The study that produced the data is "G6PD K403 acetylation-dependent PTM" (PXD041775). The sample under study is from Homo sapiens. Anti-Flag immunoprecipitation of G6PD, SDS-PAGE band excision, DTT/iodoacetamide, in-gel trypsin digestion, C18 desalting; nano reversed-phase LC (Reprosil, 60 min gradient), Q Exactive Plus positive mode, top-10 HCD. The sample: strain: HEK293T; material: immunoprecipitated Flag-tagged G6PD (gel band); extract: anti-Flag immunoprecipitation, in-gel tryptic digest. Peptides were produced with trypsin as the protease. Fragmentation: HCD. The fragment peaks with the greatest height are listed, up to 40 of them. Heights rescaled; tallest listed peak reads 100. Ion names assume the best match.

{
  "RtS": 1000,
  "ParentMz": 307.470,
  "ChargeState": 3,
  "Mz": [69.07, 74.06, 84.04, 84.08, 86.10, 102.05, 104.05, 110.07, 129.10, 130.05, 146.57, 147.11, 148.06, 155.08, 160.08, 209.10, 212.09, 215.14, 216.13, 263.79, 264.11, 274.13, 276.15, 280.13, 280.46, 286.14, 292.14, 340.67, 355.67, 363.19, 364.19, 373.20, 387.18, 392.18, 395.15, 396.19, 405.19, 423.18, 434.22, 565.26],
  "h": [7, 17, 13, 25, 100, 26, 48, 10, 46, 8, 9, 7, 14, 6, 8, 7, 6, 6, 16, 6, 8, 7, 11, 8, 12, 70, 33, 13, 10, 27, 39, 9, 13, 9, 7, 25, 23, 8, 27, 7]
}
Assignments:
y1 +E: 148.06
y2 +K: 276.15
y3 +S: 363.19
y4 +A: 434.22
y5 +M: 565.26
y1-H2O: 130.05
y4-NH3(2+): 209.10
y5-H2O(2+): 274.13
b2-CH4SO: 155.08
b3-CH4SO: 292.14
b4-CH4SO: 423.18
prec-CH4SO(3+): 286.14
immonium E-H2O: 84.04
immonium K-NH3: 84.08
immonium E: 102.05
immonium M: 104.05
immonium H: 110.07
Match: M[Oxidation]AHMASKE
Confidence: highly likely, 90%
PTMs: oxidation on M1
Precursor neutral mass: 919.388 Da
Specificity: one end was not made by the enzyme
Residues the ladder does not order: M1-H3